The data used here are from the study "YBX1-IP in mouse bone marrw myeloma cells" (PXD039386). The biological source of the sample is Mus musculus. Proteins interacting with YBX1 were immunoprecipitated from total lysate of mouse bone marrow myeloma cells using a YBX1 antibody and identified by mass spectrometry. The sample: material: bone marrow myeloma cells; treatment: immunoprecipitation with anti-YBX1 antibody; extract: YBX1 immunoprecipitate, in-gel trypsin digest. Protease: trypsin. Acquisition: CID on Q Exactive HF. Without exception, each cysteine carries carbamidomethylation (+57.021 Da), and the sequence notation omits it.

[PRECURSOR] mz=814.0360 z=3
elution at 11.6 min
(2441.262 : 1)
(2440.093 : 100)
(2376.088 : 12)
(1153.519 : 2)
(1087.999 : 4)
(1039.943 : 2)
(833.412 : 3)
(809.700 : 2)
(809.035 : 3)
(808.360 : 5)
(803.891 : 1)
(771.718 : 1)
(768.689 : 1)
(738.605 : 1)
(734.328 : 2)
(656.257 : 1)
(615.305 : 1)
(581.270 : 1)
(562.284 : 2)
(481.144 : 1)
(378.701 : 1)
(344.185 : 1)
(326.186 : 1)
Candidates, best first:
1) HQGVM(ox)VGMGQKDCYVGDEAQSK (confidence 35%)
2) HQGVMVGM(ox)GQKDCYVGDEAQSK (confidence 25%)
These differ only in where the modification sits.
Peak labels, taking the likeliest candidate:
* 562.28 = y5
* 734.33 = y7
* 808.36 = prec-NH3^3
* 833.41 = y8
* 1039.94 = b19^2
* 1088.00 = y20^2